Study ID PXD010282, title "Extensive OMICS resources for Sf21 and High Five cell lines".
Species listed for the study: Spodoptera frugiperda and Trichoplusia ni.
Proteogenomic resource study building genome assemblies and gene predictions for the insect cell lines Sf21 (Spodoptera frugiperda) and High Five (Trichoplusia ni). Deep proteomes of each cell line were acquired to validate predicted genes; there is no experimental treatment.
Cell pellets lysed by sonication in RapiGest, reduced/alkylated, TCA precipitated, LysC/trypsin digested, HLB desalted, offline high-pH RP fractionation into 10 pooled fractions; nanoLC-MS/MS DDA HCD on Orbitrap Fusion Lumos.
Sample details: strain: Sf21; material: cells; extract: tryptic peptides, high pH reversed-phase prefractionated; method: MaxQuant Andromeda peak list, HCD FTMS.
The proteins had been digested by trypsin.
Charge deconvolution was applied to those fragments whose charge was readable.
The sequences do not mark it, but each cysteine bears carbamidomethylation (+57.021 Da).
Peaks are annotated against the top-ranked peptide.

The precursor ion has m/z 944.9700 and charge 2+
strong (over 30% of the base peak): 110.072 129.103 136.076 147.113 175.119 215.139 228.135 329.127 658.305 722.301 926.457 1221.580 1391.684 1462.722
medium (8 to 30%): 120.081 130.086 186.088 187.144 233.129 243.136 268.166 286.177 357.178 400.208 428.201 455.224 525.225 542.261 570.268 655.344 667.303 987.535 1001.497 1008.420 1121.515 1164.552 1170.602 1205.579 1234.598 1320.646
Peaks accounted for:
- 147.113: y1
- 722.301: y6
- 1008.420: y9
- 1121.515: y10
- 1234.598: y11
- 243.136: b2
- 357.178: b3
- 542.261: b5
- 655.344: b6
- 129.103: y1-H2O
- 130.086: y1-NH3
- 658.305: y6-CH4SO
- 1170.602: y11-CH4SO
- 525.225: b5-NH3
- 215.139: a2
Shortlist: {"IENANILIANTPM[Oxidation]DTDK": "tentative, 55%", "LENANILIANTPM[Oxidation]DTDK": "tentative, 45%"}
The I/L forms fit the peaks equally well.
Measured neutral mass: 1887.925 Da